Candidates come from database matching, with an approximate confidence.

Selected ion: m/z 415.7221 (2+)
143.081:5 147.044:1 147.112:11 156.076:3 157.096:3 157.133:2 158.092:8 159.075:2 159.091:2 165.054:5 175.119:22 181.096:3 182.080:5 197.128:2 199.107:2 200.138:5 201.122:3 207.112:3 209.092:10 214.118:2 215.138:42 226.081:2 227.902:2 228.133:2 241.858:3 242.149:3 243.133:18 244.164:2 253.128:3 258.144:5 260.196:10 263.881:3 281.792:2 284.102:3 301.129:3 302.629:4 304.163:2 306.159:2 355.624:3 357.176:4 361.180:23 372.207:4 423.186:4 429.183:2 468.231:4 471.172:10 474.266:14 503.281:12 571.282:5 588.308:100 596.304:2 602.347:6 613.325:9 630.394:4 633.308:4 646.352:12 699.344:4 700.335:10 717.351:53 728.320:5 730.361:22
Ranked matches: {"LENLGER": "almost certain"}
Elemental formula: C34H59N11O13
Theoretical neutral mass: 829.4294 Da
Precursor error: +0.3 ppm
Intensity explained: 58%
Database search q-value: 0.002
Protein: Small ribosomal subunit protein bS6m (MRPS6, P82932)
Measured neutral mass: 829.430 Da
Stretches of unproven order: none
Peak assignments: y5 (588.308) | y6 (717.351) | a2 (215.138) | y3 (361.180) | y1 (175.119) | b2 (243.133) | y4 (474.266) | y1-NH3 (158.092) | NL-CO internal (200.138) | y5-NH3 (571.282) | y6-H2O (699.344) | b3 (357.176) | NL internal (228.133) | y2 (304.163)

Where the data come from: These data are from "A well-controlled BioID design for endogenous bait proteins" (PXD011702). Species of origin: Homo sapiens. HCT116 cells, doxorubicin 1 µM and biotin 50 µM for 24 h, RIPA lysis, streptavidin bead enrichment of biotinylated proteins, on-bead trypsin digestion, label-free LC-MS/MS on Q Exactive (HCD). Digestion protease: trypsin. Instrument: Q Exactive. Fragment m/z values are singly charged equivalents where a charge could be assigned, and as recorded otherwise.